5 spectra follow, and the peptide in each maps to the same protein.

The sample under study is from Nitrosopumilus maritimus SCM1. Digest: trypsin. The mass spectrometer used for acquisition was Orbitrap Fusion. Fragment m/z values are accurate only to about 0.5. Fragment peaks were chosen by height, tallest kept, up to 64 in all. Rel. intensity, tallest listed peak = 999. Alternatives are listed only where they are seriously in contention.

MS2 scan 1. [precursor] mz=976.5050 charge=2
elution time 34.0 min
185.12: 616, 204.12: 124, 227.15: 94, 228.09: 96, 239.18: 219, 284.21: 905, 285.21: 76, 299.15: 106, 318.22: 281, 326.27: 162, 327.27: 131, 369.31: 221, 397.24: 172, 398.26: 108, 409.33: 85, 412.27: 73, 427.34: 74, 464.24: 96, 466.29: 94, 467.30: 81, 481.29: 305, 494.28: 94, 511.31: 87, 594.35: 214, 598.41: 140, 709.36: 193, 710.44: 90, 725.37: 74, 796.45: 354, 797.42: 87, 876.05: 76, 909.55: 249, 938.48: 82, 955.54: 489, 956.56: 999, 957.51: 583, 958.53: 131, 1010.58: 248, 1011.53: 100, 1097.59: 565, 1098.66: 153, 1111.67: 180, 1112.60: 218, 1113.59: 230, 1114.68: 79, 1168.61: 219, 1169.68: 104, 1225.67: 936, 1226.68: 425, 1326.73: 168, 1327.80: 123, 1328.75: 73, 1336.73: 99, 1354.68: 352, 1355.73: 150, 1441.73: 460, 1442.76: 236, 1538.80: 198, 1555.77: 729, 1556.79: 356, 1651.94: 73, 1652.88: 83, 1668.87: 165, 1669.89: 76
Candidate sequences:
1. IAVINSEGASTLSDLYNGK: firm, 99%
Fragment matches: b2 = 185.12, y2 = 204.12, b3 = 284.21, y3 = 318.22, a4 = 369.31, b4 = 397.24, y4-NH3 = 464.24, y4 = 481.29, b5-NH3 = 494.28, b5 = 511.31, y5 = 594.35, b6 = 598.41, y6 = 709.36, y7 = 796.45, y7 iso1 = 797.42, y8 = 909.55, y9 = 1010.58, y9 iso1 = 1011.53, y10 = 1097.59, y10 iso1 = 1098.66, y11 = 1168.61, y11 iso1 = 1169.68, y12 = 1225.67, y12 iso1 = 1226.68, y13-H2O = 1336.73, y13 = 1354.68, y13 iso1 = 1355.73, y14 = 1441.73, y14 iso1 = 1442.76, y15-NH3 = 1538.80, y15 = 1555.77, y15 iso1 = 1556.79, y16-NH3 = 1651.94, y16-NH3 iso1 = 1652.88, y16 = 1668.87, y16 iso1 = 1669.89

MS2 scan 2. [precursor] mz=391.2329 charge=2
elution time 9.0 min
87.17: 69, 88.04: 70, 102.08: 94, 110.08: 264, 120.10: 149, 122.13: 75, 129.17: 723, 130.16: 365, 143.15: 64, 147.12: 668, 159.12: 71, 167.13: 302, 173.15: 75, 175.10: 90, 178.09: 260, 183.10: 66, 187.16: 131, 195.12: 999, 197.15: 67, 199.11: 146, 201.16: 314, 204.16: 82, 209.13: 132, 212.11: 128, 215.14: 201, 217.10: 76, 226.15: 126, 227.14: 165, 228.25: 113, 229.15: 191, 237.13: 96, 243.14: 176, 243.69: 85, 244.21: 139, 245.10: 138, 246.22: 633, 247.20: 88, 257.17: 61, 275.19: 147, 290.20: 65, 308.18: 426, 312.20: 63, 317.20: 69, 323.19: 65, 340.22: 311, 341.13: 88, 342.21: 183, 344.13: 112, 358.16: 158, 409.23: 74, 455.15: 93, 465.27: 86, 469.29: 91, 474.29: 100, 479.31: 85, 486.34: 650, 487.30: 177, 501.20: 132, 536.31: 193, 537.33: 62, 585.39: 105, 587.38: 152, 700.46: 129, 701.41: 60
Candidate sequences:
1. GHLLDVK: firm, 99%
Fragment matches: Imm-H = 110.08, y1-H2O = 129.17, y1 = 147.12, a2 = 167.13, b2 = 195.12, y2 = 246.22, b3-H2O = 290.20, b3 = 308.18, y4 = 474.29, b5 = 536.31, b5 iso1 = 537.33, y5 = 587.38

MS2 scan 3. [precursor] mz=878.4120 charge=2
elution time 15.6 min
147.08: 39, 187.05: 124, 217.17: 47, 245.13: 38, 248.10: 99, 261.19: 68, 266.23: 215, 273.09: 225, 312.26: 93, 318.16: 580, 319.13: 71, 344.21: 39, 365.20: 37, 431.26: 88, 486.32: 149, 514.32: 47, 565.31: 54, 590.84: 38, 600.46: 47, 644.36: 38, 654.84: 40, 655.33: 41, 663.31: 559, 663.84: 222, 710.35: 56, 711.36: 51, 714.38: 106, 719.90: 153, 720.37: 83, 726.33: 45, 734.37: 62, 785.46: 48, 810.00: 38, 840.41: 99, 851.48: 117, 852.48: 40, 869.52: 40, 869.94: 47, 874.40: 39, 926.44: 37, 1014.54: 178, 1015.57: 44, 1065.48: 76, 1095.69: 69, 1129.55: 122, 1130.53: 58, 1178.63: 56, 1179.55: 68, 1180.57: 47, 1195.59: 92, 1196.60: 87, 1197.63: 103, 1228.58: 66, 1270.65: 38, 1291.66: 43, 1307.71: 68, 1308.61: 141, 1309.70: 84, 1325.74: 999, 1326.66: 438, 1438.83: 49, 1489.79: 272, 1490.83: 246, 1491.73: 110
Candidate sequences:
1. DAMLPVDYHNNPQNK: firm, 99%
Fragment matches: y1 = 147.08, b2 = 187.05, y2 = 261.19, b3 = 318.16, b4 = 431.26, y4 = 486.32, y9++ = 565.31, y5 = 600.46, y11++ = 663.31, y6 = 714.38, y12++ = 719.90, y13++ = 785.46, y7 = 851.48, y7 iso1 = 852.48, prec-H2O++ = 869.52, y8 = 1014.54, y8 iso1 = 1015.57, y9 = 1129.55, y9 iso1 = 1130.53, y10 = 1228.58, b11 = 1270.65, y11-H2O = 1307.71, y11-NH3 = 1308.61, y11-NH3 iso1 = 1309.70, y11 = 1325.74, y11 iso1 = 1326.66, y12 = 1438.83

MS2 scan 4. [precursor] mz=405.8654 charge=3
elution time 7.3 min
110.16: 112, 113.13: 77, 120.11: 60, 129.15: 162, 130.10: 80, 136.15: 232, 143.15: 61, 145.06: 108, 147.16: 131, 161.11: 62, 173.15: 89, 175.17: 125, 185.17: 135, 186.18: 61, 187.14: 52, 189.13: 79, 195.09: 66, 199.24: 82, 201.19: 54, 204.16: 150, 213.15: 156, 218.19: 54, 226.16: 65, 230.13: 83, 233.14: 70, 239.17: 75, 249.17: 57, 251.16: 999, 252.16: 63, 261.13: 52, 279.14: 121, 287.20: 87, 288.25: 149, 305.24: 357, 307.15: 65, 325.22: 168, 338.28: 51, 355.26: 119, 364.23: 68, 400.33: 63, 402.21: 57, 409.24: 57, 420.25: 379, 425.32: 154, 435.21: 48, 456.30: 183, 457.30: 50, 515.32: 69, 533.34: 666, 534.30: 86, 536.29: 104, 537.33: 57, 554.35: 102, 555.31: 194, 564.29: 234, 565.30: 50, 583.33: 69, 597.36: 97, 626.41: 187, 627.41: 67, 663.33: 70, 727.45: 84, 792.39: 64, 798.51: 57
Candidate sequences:
1. DNGMATAVTHAK: firm, 99%
Fragment matches: Imm-H = 110.16, y1-H2O = 129.15, y1 = 147.16, y2-NH3 = 201.19, b2-NH3 = 213.15, y2 = 218.19, b2 = 230.13, b3 = 287.20, y3 = 355.26, y7++ = 364.23, y4 = 456.30, y4 iso1 = 457.30, y5 = 555.31, y6 = 626.41, y6 iso1 = 627.41, y7 = 727.45, y8 = 798.51

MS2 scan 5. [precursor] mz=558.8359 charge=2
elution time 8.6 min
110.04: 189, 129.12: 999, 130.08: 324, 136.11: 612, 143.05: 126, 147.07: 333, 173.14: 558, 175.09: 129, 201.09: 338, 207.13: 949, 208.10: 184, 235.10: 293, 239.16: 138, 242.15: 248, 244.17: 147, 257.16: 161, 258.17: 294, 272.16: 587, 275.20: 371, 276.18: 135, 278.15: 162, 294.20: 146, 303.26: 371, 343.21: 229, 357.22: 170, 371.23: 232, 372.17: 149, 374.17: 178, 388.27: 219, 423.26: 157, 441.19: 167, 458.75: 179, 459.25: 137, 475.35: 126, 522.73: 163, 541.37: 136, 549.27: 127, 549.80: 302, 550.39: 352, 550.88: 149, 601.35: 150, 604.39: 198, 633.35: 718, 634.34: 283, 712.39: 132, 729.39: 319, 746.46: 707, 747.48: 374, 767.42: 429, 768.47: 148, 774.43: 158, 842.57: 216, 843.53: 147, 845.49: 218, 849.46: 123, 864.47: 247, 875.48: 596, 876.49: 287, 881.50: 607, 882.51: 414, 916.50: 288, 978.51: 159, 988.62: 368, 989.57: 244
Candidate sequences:
1. KLTSEGIIQK: firm, 99%
Fragment matches: y1-H2O = 129.12, y1 = 147.07, b2 = 242.15, y2-H2O = 257.16, y2-NH3 = 258.17, y2 = 275.20, b3 = 343.21, y3-NH3 = 371.23, y3 = 388.27, y5-NH3 or b5-H2O = 541.37, prec-H2O++ = 549.80, b7-NH3 = 712.39, b7 = 729.39, y7 = 774.43, b8 = 842.57, b8 iso1 = 843.53, y8 = 875.48, y8 iso1 = 876.49, y9 = 988.62, y9 iso1 = 989.57

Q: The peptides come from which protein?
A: Threonine synthase (Nmar_0833, A9A5L8).

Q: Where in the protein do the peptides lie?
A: GHLLDVK (30-36), DNGMATAVTHAK (134-145), IAVINSEGASTLSDLYNGK (287-305), KLTSEGIIQK (401-410), DAMLPVDYHNNPQNK (424-438).

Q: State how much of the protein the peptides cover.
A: 63 of 445 amino acid residues (14%).